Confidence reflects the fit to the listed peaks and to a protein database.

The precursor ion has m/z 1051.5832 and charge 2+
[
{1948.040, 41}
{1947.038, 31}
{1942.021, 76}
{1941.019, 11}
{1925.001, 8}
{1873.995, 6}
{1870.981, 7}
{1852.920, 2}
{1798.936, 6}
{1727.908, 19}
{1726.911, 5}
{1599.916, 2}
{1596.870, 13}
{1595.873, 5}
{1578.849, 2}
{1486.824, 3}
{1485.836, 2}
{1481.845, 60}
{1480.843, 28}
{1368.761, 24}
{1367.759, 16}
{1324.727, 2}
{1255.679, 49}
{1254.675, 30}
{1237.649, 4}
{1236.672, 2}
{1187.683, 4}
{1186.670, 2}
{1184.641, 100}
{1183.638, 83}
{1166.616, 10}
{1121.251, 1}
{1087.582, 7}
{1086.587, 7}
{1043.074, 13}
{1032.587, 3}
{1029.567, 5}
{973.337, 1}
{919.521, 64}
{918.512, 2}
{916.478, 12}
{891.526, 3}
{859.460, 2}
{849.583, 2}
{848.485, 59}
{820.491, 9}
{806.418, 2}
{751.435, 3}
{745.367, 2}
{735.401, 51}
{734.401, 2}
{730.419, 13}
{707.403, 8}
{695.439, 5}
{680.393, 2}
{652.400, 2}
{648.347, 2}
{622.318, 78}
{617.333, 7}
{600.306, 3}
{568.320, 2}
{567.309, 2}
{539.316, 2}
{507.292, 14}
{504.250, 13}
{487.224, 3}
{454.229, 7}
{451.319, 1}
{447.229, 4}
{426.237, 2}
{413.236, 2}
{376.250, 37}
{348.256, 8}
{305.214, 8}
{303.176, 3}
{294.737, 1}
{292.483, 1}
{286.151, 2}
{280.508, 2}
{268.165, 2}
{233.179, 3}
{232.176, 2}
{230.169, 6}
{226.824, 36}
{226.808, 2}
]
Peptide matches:
1. (tmtpro)-AMDLLAPGIGEIIGGSQR [secure]
Modified residues: a TMTpro tag on the N-terminus
Mass error: -0.4 ppm
Bond coverage: 15 of 17
Protein: Asparagine--tRNA ligase (asnS, Q6MP15)
Observed mass: 2101.152 Da
Order taken from the database: G15-S16, Q17-R18
Ions assigned:
- 268.17: PGI internal
- 286.15: y2-NH3
- 303.18: y2
- 305.21: tag ion
- 348.26: a1
- 376.25: b1
- 413.24: DLLA internal
- 447.23: y4
- 454.23: PGIGE internal
- 487.22: y5-NH3
- 504.25: y5
- 507.29: b2
- 567.31: PGIGEI internal
- 600.31: y6-NH3
- 617.33: y6
- 622.32: b3
- 707.40: a4
- 730.42: y7
- 735.40: b4
- 820.49: a5
- 848.49: b5
- 859.46: y8
- 891.53: a6
- 916.48: y9
- 919.52: b6
- 1029.57: y10
- 1043.07: precursor-NH3 2+
- 1086.59: y11
- 1087.58: y11 isotope
- 1166.62: y12-NH3
- 1183.64: y12
- 1184.64: y12 isotope
- 1186.67: b9
- 1236.67: y13-H2O
- 1237.65: y13-NH3
- 1254.68: y13
- 1367.76: y14
- 1368.76: y14 isotope
- 1480.84: y15
- 1485.84: b12
- 1578.85: y16-NH3
- 1595.87: y16
- 1726.91: y17
Likely interfering peptide: (tmtpro)-DLDGTILATGFPFK(tmtpro) (2+, m/z 1052.10): y1 451.32, b3 648.35, y3 695.44, b5 806.42, b7 1032.59

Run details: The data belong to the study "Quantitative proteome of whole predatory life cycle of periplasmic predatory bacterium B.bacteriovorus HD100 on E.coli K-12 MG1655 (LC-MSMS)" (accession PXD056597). Sample from Bdellovibrio bacteriovorus HD100. Experimental condition: strain: HD100 and K-12 MG1655; material: cell pellet; genotype: wild type; medium: Ca/HEPES buffer. Proteins were subjected to digestion with trypsin. Source instrument: Orbitrap Fusion Lumos.